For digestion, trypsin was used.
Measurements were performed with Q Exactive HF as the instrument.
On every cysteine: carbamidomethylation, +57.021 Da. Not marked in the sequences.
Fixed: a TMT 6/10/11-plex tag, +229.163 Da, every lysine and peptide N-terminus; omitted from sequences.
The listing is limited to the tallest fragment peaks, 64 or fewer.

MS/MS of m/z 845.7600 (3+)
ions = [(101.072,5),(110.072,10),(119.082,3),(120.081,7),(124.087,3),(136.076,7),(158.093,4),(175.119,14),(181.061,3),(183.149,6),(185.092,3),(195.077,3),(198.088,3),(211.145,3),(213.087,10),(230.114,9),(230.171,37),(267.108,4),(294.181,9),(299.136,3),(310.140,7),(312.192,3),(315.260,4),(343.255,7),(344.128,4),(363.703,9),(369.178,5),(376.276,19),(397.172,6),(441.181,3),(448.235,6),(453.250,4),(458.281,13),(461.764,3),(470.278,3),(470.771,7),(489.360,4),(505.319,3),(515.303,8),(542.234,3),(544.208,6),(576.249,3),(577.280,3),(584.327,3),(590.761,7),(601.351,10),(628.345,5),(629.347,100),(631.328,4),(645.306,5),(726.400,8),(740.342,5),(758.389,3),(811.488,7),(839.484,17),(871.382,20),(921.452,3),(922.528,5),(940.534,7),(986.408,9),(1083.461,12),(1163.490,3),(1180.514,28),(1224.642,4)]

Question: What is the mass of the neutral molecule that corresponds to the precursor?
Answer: 2534.258 Da, the result of (m/z minus 1.00728) times 3.

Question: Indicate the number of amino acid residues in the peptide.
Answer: Residue count: 20.

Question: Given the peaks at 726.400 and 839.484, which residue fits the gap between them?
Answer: Observed difference: 113.084. Matching residue: leucine or isoleucine (L/I). Residue mass: 113.084.

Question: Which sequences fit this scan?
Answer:
  LDGNPLTQSSLPPDMYECLR (prob. 90%)

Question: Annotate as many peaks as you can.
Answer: 101.072 imm(Q), 136.076 imm(Y), 158.093 y1-NH3, 175.119 y1, 183.149 internal-PL-CO, 185.092 internal-PD-CO, 211.145 internal-PL, 213.087 internal-PD, 230.114 internal-TQ, 230.171 cleaved tag, 294.181 internal-PLT-H2O, 310.140 internal-PPD, 312.192 internal-PLT, 315.260 a1, 343.255 b1, 344.128 internal-PDM, 441.181 internal-PPDM, 448.235 y3, 458.281 b2, 515.303 b3, 542.234 y8^2+, 577.280 y4, 590.761 y9^2+, 601.351 a4, 629.347 b4, 726.400 b5, 740.342 y5, 811.488 a6, 839.484 b6, 871.382 y6, 922.528 b7-H2O, 940.534 b7, 986.408 y7, 1083.461 y8, 1163.490 y9-NH3, 1180.514 y9, 1224.642 b10-H2O

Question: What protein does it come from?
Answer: Lumican (Lum, P51885), residues 311 to 330.

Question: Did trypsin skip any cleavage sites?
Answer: No site was missed.